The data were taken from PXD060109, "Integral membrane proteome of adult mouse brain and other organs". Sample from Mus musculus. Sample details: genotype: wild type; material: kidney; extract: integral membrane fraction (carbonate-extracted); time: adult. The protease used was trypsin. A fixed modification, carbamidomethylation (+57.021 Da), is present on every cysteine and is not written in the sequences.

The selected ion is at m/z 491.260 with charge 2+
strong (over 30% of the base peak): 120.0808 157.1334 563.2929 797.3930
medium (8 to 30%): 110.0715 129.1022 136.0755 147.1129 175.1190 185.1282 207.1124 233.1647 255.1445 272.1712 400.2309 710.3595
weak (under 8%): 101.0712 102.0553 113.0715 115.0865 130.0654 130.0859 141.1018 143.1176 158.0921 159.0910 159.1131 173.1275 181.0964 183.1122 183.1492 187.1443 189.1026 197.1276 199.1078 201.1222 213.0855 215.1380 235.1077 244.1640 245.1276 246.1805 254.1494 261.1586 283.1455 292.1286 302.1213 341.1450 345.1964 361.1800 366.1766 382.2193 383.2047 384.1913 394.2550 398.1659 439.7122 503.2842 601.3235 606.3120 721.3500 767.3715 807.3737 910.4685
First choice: ALSFYQPR - very strong
PTMs: none; Formula: C46H68N12O12; Intensity explained: 68%; Backbone bonds with an ion: 6 of 7; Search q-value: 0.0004; Protein match: Pregnancy zone protein (Pzp, Q61838); Protein positions: 1206-1213; Organism: Mus musculus
Peak annotations:
175.1190: y1
272.1712: y2
400.2309: y3
563.2929: y4
797.3930: y6
910.4685: y7
185.1282: b2
158.0921: y1-NH3
255.1445: y2-NH3
382.2193: y3-H2O
383.2047: y3-NH3
254.1494: b3-H2O
157.1334: a2
244.1640: a3
173.1275: int(LS-CO)
183.1122: int(LS-H2O)
201.1222: int(LS)
207.1124: int(SF-CO)
235.1077: int(SF)
292.1286: int(YQ)
101.0712: imm(Q)
120.0808: imm(F)
136.0755: imm(Y)